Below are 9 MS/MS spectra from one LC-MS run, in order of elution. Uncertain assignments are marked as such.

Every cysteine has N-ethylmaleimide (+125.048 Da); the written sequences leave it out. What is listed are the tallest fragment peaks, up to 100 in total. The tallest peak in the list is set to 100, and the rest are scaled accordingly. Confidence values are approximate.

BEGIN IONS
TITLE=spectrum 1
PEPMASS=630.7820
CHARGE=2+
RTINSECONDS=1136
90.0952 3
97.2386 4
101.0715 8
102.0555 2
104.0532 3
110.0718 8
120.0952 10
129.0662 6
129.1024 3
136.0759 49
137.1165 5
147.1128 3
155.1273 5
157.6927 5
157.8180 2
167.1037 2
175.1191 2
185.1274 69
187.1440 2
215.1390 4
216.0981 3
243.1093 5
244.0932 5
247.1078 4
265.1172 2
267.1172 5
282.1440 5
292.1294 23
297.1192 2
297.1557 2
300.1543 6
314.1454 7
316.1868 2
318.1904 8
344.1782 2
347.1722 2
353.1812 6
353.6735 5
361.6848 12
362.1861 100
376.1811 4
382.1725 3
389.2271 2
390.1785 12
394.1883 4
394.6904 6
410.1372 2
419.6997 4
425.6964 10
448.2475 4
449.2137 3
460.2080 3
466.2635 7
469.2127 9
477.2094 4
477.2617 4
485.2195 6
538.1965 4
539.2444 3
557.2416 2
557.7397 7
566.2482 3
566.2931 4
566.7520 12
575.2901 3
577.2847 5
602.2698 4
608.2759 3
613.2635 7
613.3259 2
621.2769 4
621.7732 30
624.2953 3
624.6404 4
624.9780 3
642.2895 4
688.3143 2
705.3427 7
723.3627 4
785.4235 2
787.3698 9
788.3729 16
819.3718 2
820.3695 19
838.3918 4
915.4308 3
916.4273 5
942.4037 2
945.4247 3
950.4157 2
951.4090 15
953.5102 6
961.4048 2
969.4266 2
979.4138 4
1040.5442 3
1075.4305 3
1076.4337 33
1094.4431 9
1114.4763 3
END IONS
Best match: GAYMDQER[+10.0083]DR[+10.0083] - high
Mods: a heavy SILAC label on R8 and a heavy SILAC label on R10 | Formula: C37[13C]12H77N9[15N]8O19S | Bond coverage: 8 of 9 | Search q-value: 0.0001 | Order not shown by the fragments: Q6-E7
Marked peaks: 362.19 y5++, 185.13 y1, 136.08 immonium Y, 1076.43 b9, 621.77 precursor-H2O++, 292.13 b3, 566.75 y8++, 101.07 a2, 466.26 y3, 485.22 y7++, 353.18 y5-H2O++, 300.15 y2, 129.07 b2, 244.09 int(DQ), 282.14 y2-H2O, 353.67 y5-NH3++, 723.36 y5, 419.70 y6++, 838.39 y6, 602.27 y9++, 538.20 b5, 216.10 int(DQ-CO), 539.24 int(DQER[+10.0083]), 1114.48 y8-H2O, 104.05 immonium M, 961.40 b8, 969.43 y7, 410.14 int(YMD), 102.06 immonium E

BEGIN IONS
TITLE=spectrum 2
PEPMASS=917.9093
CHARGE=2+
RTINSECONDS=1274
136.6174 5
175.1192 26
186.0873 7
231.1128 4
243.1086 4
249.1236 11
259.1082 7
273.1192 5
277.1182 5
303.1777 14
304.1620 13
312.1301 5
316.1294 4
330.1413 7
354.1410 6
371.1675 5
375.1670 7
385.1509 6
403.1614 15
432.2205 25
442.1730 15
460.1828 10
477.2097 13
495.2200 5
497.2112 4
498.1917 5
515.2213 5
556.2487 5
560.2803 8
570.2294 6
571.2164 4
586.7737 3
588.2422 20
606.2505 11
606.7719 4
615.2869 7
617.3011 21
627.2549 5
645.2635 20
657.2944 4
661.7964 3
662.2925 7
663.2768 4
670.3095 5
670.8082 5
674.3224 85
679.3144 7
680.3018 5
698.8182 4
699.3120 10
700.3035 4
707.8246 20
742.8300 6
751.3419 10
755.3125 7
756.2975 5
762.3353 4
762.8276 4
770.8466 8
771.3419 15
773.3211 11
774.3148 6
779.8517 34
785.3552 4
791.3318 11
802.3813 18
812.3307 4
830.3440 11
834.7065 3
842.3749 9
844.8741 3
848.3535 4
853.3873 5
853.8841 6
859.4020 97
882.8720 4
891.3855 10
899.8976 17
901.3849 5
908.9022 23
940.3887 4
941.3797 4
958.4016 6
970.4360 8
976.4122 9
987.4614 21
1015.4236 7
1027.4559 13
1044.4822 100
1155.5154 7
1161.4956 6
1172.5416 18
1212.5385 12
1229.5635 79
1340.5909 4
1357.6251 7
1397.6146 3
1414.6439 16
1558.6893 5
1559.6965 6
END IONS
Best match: EFGSGQGQGQGQGGQQ[+0.9840]QR - low; alternatively EFGSGQGQGQGQGGQQQ[+0.9840]R - low
Marked peaks, assuming the first: 1044.48 y10, 859.40 y8, 674.32 y6, 1229.56 y12, 779.85 y16++, 175.12 y1, 432.22 y3, 908.90 precursor-H2O++, 987.46 y9, 617.30 y5, 645.26 b7-H2O, 588.24 b6-H2O, 707.82 y14++, 802.38 y7, 1172.54 y11, 1414.64 y14, 771.34 y16-NH3++, 403.16 b4-H2O, 303.18 y2, 1027.46 y10-NH3, 1212.54 y12-NH3, 773.32 b8-H2O, 249.12 a2, 606.25 b6, 830.34 b9-H2O, 791.33 b8, 751.34 y15++, 699.31 y14-NH3++, 460.18 b5-H2O, 976.41 b10, 842.37 y8-NH3, 560.28 y4, 770.85 y16-H2O++, 970.44 y9-NH3, 259.11 b2-H2O, 330.14 int(GSGQ), 679.31 y13++, 615.29 y12++, 1357.63 y13, 1155.52 y11-NH3, 186.09 int(GQ), 1015.42 b11-H2O, 1161.50 b12, 853.88 y17++ 13C, 742.83 y15-NH3++, 958.40 b10-H2O, 1559.70 y16 13C, 371.17 int(GQGQ), 1558.69 y16, 853.39 y17++, 273.12 int(SGQ), 277.12 b2, 785.36 y7-NH3, 848.35 b9, 663.28 b7, 606.77 y12-NH3++, 1340.59 y13-NH3, 316.13 b3-H2O, 657.29 y6-NH3, 243.11 int(GQG), 586.77 y11++, 844.87 y17-NH3++, 1397.61 y14-NH3

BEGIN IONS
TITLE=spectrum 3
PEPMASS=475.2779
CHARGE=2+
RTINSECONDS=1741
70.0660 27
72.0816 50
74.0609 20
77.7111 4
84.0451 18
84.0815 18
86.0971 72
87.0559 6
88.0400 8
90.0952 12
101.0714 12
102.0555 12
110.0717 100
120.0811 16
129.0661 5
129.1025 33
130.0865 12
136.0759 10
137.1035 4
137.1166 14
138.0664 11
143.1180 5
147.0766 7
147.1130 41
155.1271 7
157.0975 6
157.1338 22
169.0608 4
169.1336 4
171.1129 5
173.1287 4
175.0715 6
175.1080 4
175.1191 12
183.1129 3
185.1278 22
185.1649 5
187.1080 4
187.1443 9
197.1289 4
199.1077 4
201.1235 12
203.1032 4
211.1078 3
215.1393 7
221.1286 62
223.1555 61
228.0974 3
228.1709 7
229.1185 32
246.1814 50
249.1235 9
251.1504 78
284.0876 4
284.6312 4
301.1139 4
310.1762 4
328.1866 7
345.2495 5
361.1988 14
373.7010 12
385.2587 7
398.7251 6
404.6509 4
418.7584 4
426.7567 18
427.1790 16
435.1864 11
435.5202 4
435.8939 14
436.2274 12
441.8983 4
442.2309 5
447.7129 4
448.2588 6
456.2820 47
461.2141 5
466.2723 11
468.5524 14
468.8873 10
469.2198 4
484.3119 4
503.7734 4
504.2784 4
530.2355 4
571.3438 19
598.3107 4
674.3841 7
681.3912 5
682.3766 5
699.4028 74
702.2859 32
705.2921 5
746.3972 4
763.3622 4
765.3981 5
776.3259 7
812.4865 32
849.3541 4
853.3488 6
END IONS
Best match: HLQSVLSR[+10.0083] - high
Mods: a heavy SILAC label on R8 | Formula: C34[13C]6H70N10[15N]4O12 | Bond coverage: 5 of 7 | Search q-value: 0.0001 | Order not shown by the fragments: V5-S7
Marked peaks: 110.07 immonium H, 251.15 b2, 699.40 y6, 86.10 immonium L/I, 223.16 a2, 72.08 immonium V, 812.49 y7, 185.13 y1, 571.34 y5, 84.05 immonium Q-NH3, 361.20 b3-H2O, 101.07 immonium Q, 466.27 precursor-H2O++, 682.38 y6-NH3, 681.39 y6-H2O, 484.31 y4

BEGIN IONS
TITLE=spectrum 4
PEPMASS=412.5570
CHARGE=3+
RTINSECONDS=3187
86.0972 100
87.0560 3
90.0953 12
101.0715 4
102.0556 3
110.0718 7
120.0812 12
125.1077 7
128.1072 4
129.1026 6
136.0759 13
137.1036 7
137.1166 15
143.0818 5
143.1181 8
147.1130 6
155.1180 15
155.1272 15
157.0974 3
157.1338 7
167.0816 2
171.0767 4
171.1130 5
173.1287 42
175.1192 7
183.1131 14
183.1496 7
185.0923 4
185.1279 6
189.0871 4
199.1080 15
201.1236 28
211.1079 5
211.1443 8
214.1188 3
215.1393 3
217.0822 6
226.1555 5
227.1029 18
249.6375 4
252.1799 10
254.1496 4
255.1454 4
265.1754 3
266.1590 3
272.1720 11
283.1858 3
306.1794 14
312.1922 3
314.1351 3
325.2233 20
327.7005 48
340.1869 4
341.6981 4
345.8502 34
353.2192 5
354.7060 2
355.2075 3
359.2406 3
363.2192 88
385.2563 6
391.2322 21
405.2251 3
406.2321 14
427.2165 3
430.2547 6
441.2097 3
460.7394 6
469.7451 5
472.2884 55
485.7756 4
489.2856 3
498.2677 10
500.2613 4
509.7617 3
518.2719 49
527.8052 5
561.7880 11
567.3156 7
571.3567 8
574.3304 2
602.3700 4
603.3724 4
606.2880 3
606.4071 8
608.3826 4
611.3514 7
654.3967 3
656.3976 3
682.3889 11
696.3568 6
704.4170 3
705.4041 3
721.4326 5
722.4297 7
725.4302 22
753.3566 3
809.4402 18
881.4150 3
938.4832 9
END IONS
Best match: LSPELEHFQK[+8.0142] - high
Mods: a heavy SILAC label on K10 | Formula: C50[13C]6H86N12[15N]2O17 | Bond coverage: 9 of 9 | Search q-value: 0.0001 | Order not shown by the fragments: none
Marked peaks: 86.10 immonium L/I, 518.27 y8++, 173.13 a2, 345.85 y8+++, 201.12 b2, 809.44 y6, 137.12 y1-H2O, 155.13 y1, 183.11 b2-H2O, 120.08 immonium F, 561.79 y9++, 938.48 y7, 567.32 y4, 110.07 immonium H, 696.36 y5, 430.25 y3, 460.74 y7-H2O++, 469.75 y7++, 340.19 int(PEL), 101.07 immonium Q, 266.16 y2-NH3, 753.36 int(PELEHF), 102.06 immonium E, 283.19 y2, 606.29 int(PELEH), 509.76 y8-NH3++, 427.22 b4, 314.14 int(SPE), 265.18 y2-H2O, 405.23 y6++

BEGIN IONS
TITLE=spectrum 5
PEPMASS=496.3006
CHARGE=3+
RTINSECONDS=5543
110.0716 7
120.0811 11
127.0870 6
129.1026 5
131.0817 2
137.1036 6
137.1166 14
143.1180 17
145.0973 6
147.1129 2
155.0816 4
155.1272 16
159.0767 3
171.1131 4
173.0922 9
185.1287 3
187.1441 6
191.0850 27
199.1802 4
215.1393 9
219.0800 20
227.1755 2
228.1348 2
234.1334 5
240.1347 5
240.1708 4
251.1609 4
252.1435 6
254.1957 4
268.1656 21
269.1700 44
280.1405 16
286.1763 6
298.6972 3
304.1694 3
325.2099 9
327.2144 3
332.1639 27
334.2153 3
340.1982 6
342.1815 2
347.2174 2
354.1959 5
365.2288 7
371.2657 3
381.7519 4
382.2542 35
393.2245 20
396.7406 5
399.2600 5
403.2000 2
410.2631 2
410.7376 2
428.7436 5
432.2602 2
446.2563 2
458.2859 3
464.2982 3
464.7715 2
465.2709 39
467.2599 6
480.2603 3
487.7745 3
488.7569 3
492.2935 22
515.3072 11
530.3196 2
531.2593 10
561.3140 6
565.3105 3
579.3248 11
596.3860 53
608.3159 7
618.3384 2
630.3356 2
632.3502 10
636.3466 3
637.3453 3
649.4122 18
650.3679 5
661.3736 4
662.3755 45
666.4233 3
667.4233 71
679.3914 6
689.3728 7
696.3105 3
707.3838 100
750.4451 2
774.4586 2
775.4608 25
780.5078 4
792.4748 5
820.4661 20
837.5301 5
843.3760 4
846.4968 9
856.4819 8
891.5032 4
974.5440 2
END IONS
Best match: AAHLVSAGIATLINK[+8.0142] - high
Mods: a heavy SILAC label on K15 | Formula: C60[13C]6H115N17[15N]2O19 | Bond coverage: 11 of 14 | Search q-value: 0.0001 | Order not shown by the fragments: A1-H3, T11-L12
Marked peaks: 707.38 b8, 667.42 y6, 596.39 y5, 269.17 y2, 382.25 y3, 492.29 b5, 268.17 int(IAT-H2O), 393.22 b4, 820.47 b9, 649.41 y6-H2O, 143.12 int(GI-CO), 280.14 b3, 155.13 y1, 137.12 y1-H2O, 579.32 b6, 632.35 b7-H2O, 215.14 int(TL), 325.21 y6-H2O++, 173.09 int(AT), 689.37 b8-H2O, 365.23 y3-NH3, 110.07 immonium H, 145.10 int(AT-CO), 252.14 a3, 561.31 b6-H2O, 187.14 int(TL-CO), 679.39 a8, 286.18 int(IAT), 837.53 y8, 354.20 b8++, 399.26 int(IATL), 650.37 b7, 792.47 a9, 251.16 y2-H2O, 171.11 int(GI), 780.51 y7, 199.18 int(LI-CO), 155.08 int(AT-H2O), 891.50 b10, 381.75 y7-H2O++, 185.13 int(IA), 464.30 a5, 298.70 y5++, 487.77 b11-H2O++, 334.22 y6++, 159.08 int(SA), 228.13 int(IN), 410.26 y8-H2O++, 227.18 int(LI), 410.74 b9++, 131.08 int(SA-CO), 446.26 b10++, 974.54 b11-H2O

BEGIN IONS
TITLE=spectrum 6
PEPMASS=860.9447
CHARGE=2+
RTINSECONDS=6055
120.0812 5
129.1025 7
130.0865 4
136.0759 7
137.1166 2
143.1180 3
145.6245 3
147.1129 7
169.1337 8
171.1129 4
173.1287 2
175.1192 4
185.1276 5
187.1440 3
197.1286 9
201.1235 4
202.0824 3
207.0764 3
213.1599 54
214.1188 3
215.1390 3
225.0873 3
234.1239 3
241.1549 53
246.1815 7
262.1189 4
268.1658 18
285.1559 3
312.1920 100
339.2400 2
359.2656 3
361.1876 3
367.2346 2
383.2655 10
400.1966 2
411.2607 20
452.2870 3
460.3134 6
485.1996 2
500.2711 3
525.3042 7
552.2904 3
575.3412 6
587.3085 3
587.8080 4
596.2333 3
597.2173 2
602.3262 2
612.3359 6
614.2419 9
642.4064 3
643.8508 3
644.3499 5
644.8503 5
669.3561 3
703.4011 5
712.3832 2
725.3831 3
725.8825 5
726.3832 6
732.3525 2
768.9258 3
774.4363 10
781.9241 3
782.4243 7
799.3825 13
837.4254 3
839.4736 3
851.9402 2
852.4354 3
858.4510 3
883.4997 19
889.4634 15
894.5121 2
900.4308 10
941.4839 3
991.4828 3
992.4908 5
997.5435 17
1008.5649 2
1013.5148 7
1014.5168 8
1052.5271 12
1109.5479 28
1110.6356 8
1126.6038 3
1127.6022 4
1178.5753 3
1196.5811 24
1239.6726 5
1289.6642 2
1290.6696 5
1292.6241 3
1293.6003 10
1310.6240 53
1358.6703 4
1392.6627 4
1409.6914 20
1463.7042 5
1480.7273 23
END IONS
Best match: [+26.0157]-TLAVNSGYDAQDTIVK - fairly high
Mods: an acetaldehyde adduct on the N-terminus | Bond coverage: 14 of 15 | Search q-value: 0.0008 | Order not shown by the fragments: T1-L2
Marked peaks: 312.19 b3, 213.16 a2, 1310.62 y12, 241.15 b2, 1109.55 y10, 1196.58 y11, 1480.73 y14, 411.26 b4, 1409.69 y13, 889.46 y8, 1052.53 y9, 1293.60 y12-NH3, 774.44 y7, 383.27 a4, 197.13 int(TI-H2O), 147.11 y1, 129.10 y1-H2O, 246.18 y2, 525.30 b5, 136.08 immonium Y, 612.34 b6, 460.31 y4, 575.34 y5, 1463.70 y14-NH3, 703.40 y6, 185.13 int(LA), 130.09 y1-NH3, 171.11 int(AV), 1392.66 y13-NH3, 215.14 int(TI), 1178.58 y11-H2O, 285.16 int(AVN), 214.12 int(VN), 1292.62 y12-H2O, 143.12 int(AV-CO), 187.14 int(TI-CO), 852.44 precursor-NH3++, 202.08 int(NS), 359.27 y3, 669.36 b7, 732.35 y14-NH3++, 851.94 precursor-H2O++

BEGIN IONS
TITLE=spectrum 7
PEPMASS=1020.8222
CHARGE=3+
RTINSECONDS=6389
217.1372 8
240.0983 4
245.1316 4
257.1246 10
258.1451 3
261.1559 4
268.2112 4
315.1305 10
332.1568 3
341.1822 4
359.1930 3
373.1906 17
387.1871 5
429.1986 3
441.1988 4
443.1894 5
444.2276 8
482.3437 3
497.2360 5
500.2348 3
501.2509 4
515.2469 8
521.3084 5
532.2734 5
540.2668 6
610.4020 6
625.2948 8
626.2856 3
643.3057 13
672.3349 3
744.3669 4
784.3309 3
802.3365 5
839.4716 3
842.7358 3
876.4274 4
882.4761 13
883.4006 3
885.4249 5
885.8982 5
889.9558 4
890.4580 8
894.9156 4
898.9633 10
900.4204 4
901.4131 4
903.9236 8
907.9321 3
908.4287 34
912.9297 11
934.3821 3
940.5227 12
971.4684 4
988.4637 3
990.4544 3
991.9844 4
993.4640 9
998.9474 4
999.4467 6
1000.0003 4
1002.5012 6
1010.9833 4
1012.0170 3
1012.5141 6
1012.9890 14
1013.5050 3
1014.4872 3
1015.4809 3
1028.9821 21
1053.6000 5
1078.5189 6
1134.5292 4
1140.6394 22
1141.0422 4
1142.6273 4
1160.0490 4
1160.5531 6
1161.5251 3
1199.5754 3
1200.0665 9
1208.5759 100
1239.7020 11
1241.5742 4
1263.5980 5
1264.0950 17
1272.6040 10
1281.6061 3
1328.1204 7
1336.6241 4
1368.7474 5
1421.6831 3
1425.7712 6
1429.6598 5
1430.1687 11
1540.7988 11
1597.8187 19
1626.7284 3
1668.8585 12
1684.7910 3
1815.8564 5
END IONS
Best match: SIGEQQPYVASDVSAYENAEQRDFINK as its M+2 isotope - high
Mods: none | Formula: C132H200N36O48 | Bond coverage: 13 of 26 | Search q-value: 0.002 | Order not shown by the fragments: S1-I2, D12-V13, S14-D23, F24-I25, N26-K27
Marked peaks: 1208.58 y21++, 1028.98 y18++, 1264.10 y22-NH3++, 643.31 b6, 1430.17 y25++ 13C, 315.13 int(GEQ), 1272.60 y22++, 993.46 y17++, 1200.07 y21-NH3++, 515.25 b5, 625.29 b6-H2O, 1328.12 y23-NH3++, 1160.55 b11, 1078.52 y19++, 387.19 b4, 1429.66 y25++, 443.19 int(GEQQ), 497.24 b5-H2O, 1263.60 y22-H2O++, 521.31 y4, 1336.62 y23++, 261.16 y2, 1160.05 y20++, 1684.79 y14, 359.19 a4, 258.15 b3, 1199.58 y21-H2O++

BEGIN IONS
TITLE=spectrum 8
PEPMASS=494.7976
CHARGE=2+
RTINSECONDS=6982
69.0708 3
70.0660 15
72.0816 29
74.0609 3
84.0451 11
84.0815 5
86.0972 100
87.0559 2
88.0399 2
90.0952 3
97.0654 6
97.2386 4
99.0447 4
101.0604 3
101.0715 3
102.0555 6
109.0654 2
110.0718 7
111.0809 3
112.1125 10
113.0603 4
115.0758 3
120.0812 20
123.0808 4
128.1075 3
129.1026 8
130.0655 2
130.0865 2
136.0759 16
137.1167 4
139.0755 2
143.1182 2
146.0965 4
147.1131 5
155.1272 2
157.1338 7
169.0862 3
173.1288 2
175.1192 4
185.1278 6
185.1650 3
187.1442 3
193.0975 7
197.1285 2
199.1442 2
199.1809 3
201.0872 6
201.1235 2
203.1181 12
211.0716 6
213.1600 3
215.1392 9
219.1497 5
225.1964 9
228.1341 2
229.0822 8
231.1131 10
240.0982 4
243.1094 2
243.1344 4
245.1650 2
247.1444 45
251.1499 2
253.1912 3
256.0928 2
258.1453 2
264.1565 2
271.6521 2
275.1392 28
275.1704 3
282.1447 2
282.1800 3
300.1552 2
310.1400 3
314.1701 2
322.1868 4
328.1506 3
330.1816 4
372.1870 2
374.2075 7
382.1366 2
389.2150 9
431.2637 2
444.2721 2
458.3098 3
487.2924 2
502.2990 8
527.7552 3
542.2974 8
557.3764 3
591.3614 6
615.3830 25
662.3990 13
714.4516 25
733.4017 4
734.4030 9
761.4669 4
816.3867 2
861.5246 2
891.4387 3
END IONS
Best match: [+26.0157]-TFVLINQK - fairly high
Mods: an acetaldehyde adduct on the N-terminus | Bond coverage: 7 of 7 | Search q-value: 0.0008 | Order not shown by the fragments: none
Marked peaks: 86.10 immonium L/I, 247.14 a2, 72.08 immonium V, 275.14 b2, 615.38 y5, 714.45 y6, 120.08 immonium F, 84.05 immonium Q-NH3, 389.22 y3, 502.30 y4, 129.10 y1-H2O, 374.21 b3, 84.08 immonium K-NH3, 147.11 y1, 185.17 int(VL-CO), 101.07 immonium Q, 213.16 int(VL), 74.06 immonium T, 275.17 y2, 243.11 int(NQ), 258.15 y2-NH3, 130.09 y1-NH3, 372.19 y3-NH3, 861.52 y7, 487.29 b4, 87.06 immonium N, 228.13 int(IN), 431.26 y7++

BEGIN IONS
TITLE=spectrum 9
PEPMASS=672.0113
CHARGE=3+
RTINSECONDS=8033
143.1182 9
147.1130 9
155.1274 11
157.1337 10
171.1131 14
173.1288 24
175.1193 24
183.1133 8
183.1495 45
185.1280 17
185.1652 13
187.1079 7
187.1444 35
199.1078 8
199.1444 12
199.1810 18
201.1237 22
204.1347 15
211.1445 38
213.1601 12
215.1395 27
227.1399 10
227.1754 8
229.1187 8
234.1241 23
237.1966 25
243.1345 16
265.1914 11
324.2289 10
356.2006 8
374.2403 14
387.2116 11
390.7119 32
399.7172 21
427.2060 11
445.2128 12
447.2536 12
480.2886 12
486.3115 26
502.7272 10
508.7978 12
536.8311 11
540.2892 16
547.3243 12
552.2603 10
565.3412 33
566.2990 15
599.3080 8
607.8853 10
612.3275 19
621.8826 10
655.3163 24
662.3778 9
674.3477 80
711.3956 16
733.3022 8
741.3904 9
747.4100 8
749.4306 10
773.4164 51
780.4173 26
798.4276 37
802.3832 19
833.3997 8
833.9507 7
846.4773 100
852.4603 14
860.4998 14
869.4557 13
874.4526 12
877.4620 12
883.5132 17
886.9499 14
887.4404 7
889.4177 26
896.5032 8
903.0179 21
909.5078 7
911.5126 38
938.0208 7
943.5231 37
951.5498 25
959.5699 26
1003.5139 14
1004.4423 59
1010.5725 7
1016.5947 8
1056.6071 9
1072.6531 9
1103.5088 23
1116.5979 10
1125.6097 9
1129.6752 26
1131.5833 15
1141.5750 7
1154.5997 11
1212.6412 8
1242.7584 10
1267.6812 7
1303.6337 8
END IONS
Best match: [+26.0157]-FRPNAVSLVDSFDLHDR - low
Marked peaks: 1004.44 y8, 911.51 b8, 798.43 b7, 390.71 b7-H2O++, 780.42 b7-H2O, 889.42 y7, 655.32 y5, 175.12 y1, 1103.51 y9, 399.72 b7++, 612.33 b5, 802.38 y6, 883.51 a8, 540.29 y4, 711.40 b6, 445.21 y7++, 447.25 b8-H2O++, 427.21 y3, 502.73 y8++, 552.26 y9++, 1125.61 b10, 356.20 b6++, 1212.64 b11, 1303.63 y11, 1010.57 b9

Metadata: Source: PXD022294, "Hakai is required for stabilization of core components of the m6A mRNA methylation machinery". In terms of species, the sample is from Drosophila melanogaster. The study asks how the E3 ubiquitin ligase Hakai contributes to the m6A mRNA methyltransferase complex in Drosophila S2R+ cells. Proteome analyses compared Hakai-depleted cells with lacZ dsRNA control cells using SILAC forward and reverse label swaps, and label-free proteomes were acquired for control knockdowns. Experimental condition: strain: S2R+; material: cells; silac mix: Hakai knockdown (heavy) vs lacZ control knockdown (light), forward. Proteolysis was carried out with trypsin. Precursors were fragmented using HCD; instrument: Q Exactive Plus.